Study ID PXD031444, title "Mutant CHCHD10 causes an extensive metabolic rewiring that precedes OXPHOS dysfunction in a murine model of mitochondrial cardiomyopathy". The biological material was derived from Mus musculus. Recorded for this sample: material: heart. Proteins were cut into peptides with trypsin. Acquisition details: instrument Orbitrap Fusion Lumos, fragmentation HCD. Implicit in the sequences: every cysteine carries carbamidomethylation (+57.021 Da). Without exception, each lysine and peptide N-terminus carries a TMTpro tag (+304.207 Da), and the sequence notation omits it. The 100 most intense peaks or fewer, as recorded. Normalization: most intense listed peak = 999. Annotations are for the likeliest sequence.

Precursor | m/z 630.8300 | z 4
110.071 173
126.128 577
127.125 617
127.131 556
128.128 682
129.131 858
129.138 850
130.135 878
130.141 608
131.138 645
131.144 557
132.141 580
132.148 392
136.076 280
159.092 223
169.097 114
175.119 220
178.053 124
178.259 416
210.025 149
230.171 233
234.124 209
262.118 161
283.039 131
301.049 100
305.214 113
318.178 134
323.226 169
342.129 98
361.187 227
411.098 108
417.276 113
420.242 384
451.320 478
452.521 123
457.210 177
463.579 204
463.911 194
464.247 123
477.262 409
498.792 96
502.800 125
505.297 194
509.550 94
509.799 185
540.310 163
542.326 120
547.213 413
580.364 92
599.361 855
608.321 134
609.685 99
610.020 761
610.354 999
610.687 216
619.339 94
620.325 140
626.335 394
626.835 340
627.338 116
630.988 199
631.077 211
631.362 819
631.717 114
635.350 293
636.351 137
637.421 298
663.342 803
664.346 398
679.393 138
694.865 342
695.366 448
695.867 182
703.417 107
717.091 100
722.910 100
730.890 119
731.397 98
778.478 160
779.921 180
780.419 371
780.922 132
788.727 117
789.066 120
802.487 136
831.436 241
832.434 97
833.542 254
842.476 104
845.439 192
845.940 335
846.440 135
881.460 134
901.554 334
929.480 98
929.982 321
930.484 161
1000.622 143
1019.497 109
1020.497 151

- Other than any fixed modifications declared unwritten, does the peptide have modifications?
  None to report.

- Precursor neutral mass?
  Result 2519.291 Da; calc: (m/z − 1.00728) × 4.

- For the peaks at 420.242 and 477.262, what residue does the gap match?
  The spacing of 57.020 matches glycine (G), whose residue mass is 57.021.

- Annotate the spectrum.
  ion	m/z
H immonium	110.071
reporter ion	126.128
reporter ion	127.125
reporter ion	127.131
reporter ion	128.128
reporter ion	129.131
reporter ion	129.138
reporter ion	130.135
reporter ion	130.141
reporter ion	131.138
reporter ion	131.144
reporter ion	132.141
reporter ion	132.148
W immonium	159.092
y1	175.119
tag ion	305.214
b1	420.242
y9³⁺	463.579
y9³⁺ 13C	463.911
y9³⁺ 13C2	464.247
b2	477.262
y6²⁺	540.310
y8²⁺	626.335
y8²⁺ 13C	626.835
y8²⁺ 13C2	627.338
a3	635.350
a3 13C	636.351
b3	663.342
b3 13C	664.346
y9²⁺	694.865
y9²⁺ 13C	695.366
y9²⁺ 13C2	695.867
y11²⁺	779.921
b5	831.436
b5 13C	832.434
y12²⁺	845.439
y12²⁺ 13C	845.940
y12²⁺ 13C2	846.440
y14²⁺	929.480
b7	1019.497

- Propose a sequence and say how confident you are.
  DGWPAMGIHGDKSQQER
P(correct): 99%

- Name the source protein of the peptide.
  Probable ATP-dependent RNA helicase DDX5 (Ddx5, Q61656), residues 364 to 380.

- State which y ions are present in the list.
  y1, y6, y8, y9, y11, y12 and y14.

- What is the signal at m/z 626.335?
  At m/z 626.335 the ion is y8²⁺, which denotes the last 8 residues (GDKSQQER), charge 2+.